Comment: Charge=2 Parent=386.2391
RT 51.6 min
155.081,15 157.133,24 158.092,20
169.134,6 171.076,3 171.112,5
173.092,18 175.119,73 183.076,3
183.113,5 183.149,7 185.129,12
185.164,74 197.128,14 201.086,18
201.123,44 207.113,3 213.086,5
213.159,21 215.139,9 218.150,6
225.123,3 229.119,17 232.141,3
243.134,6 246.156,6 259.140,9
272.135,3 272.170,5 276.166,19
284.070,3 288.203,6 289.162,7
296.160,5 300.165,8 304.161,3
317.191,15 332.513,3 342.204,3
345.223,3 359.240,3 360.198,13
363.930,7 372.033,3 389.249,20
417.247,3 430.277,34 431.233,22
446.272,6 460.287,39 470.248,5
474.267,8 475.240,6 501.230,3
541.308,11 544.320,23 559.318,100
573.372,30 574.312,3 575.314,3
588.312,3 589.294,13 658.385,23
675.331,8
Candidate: LVEIAAR, 99%
PTMs: none
Molecular formula: C34H62N10O10
Calculated monoisotopic mass: 770.4650 Da
Error: -1.8 ppm
Share of listed intensity explained: 56%
Bond coverage: 6 of 6
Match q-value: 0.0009
Organism: Ruegeria pomeroyi
Observed mass: 770.464 Da
Order not shown by the fragments: none
Explained peaks:
* 559.318 = y5
* 185.164 = a2
* 175.119 = y1
* 201.123 = int. VE-CO
* 430.277 = y4
* 157.133 = int. IA-CO
* 658.385 = y6
* 213.159 = b2
* 158.092 = y1-NH3
* 229.119 = int. VE
* 317.191 = y3
* 185.129 = int. IA
* 541.308 = y5-H2O
* 215.139 = int. EI-CO
* 300.165 = y3-NH3
* 243.134 = int. EI
* 246.156 = y2
* 342.204 = b3
* 225.123 = int. EI-H2O

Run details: The study covers Alteromonas macleodii and Ruegeria pomeroyi DSS-3. The sample: strain: DSS-3; material: cells; medium: acetate. For digestion, trypsin was used. Tandem mass spectra were obtained on Orbitrap Fusion.